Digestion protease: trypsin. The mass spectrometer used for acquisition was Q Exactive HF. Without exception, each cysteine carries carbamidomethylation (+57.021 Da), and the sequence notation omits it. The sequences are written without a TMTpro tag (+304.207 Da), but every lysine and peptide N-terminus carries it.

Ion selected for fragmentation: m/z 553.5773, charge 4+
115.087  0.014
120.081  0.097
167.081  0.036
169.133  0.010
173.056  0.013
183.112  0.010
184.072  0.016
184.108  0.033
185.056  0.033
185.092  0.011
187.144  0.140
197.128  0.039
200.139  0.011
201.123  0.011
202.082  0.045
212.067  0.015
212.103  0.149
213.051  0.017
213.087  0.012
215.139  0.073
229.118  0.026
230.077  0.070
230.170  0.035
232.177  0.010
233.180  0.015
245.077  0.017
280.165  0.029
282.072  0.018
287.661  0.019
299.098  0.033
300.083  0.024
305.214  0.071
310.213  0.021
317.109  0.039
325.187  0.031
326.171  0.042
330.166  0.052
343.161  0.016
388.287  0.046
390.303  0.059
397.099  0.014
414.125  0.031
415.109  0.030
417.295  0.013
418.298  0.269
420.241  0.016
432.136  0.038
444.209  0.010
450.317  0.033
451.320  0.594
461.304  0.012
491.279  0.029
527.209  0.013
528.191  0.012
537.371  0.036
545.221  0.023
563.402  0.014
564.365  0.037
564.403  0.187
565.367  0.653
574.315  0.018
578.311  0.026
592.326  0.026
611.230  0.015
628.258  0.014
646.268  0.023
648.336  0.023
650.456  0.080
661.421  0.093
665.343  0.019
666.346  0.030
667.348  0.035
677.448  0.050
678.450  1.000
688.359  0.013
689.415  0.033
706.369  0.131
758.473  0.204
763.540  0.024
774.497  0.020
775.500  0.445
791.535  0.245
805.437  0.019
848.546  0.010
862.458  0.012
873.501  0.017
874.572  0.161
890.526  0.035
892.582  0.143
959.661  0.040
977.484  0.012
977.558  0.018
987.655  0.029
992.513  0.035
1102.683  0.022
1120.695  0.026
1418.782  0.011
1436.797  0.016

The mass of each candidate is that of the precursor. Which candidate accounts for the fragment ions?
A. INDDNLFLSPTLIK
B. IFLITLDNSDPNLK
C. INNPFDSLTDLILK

B, sequence IFLITLDNSDPNLK. Totals of matched b and y ions: 3 for A, 12 for B and 3 for C.

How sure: 99%
Fragment assignments: y1 (451.320); y2 (564.403); y4 (775.500); y5 (890.526); y6 (977.558); b1 (418.298); b2 (565.367); b3 (678.450); b4 (791.535); b5 (892.582); b7 (1120.695); b10 (1436.797); y3-NH3 (661.421); y4-NH3 (758.473); y5-NH3 (873.501); b5-H2O (874.572); b6-H2O (987.655); b7-H2O (1102.683); b10-H2O (1418.782); a1 (390.303); a2 (537.371); a3 (650.456); a4 (763.540); internal NS-H2O (184.072); internal PN-CO (184.108); internal DP-CO (185.092); internal IT-CO (187.144); internal IT-H2O (197.128); internal LD-CO (201.123); internal NS (202.082); internal PN (212.103); internal DP (213.087); internal IT (215.139); internal LD (229.118); internal DN (230.077); internal DNS-H2O (299.098); internal DNS (317.109); internal PNL (325.187); internal TLD (330.166); internal LDN (343.161); internal DNSD (432.136); internal TLDN (444.209); imm F (120.081); cleaved tag (305.214)